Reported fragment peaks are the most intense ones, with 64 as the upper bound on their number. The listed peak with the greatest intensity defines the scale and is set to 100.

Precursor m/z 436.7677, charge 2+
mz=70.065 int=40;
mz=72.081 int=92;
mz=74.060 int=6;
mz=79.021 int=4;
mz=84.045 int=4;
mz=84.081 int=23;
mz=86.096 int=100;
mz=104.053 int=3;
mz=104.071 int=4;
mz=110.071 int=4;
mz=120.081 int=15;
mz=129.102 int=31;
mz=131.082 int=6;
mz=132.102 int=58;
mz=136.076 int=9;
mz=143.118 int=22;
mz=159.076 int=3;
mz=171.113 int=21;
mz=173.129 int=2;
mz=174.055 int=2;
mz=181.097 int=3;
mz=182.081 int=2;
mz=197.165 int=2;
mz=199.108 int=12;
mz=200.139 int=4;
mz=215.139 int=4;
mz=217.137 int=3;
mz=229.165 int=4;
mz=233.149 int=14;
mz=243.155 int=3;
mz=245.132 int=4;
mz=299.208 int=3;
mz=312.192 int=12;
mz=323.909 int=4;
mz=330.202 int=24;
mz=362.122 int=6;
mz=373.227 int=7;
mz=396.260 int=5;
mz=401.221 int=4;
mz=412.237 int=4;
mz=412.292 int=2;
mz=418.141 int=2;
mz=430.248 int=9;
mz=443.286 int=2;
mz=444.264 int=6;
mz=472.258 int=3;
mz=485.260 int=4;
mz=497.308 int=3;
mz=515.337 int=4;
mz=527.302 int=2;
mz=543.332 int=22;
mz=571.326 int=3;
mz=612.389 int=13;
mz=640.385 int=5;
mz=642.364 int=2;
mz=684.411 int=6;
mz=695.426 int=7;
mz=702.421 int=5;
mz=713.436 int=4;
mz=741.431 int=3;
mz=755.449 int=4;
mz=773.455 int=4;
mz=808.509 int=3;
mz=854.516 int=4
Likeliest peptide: VAKMLPTL
Estimated confidence: 99%
Mods: none | Calculated mass: 871.5201 Da | Error: +0.8 ppm | Matched intensity: 79% | Bonds covered: 7 of 7 | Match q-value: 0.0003 | Protein: General transcription factor 3C polypeptide 5 (GTF3C5, Q9Y5Q8) | Species: Homo sapiens | Order not shown by the fragments: none
Fragment ions:
132.10	y1
233.15	y2
330.20	y3
443.29	y4
702.42	y6
773.46	y7
171.11	b2
299.21	b3
430.25	b4
543.33	b5
640.39	b6
741.43	b7
215.14	y2-H2O
312.19	y3-H2O
684.41	y6-H2O
755.45	y7-H2O
412.24	b4-H2O
143.12	a2
515.34	a5
612.39	a6
713.44	a7
181.10	int PT-H2O
199.11	int PT
200.14	int AK
217.14	int ML-CO
245.13	int ML
373.23	int KML
444.26	int AKML
70.07	immonium P
72.08	immonium V
74.06	immonium T
84.08	immonium K-NH3
86.10	immonium L/I
104.05	immonium M

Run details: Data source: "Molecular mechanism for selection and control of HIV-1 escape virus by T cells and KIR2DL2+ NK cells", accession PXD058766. Organisms in this study: Homo sapiens and Human immunodeficiency virus 1. Recorded for this sample: strain: CD4.221-C*12:02; material: B lymphoblastoid cells; treatment: HIV-1 NL4-3 PolV472A infection; genotype: virus Pol V472A mutant; time: 3 days post infection; extract: HLA class I peptides (W6/32 immunoprecipitation); fraction: even fraction pool. Enzyme: none (no digestion step). Measurements were performed with Q Exactive HF as the instrument.